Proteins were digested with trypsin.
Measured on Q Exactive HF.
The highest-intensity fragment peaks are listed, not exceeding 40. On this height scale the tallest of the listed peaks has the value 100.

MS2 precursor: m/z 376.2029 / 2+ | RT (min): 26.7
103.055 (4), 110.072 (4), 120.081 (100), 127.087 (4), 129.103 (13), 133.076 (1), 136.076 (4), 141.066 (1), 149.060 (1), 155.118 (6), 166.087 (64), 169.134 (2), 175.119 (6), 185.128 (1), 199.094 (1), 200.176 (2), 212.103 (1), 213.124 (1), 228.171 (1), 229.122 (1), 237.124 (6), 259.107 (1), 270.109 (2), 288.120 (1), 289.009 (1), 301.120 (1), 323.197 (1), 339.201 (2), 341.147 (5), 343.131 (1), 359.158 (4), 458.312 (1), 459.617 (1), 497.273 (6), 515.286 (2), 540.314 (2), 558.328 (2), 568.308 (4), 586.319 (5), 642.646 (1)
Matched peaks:
166.09: y1
237.12: y2
228.17: b2
515.29: b5
586.32: b6
339.20: b3-18
497.27: b5-18
568.31: b6-18
200.18: a2
558.33: a6
270.11: internal EGT-18
288.12: internal EGT
359.16: internal EGTA
120.08: immonium F
First choice: KVEGTAF
Reliability: 75%
Other contenders: another sequence or form, probability 25%
Observed mass: 750.391 Da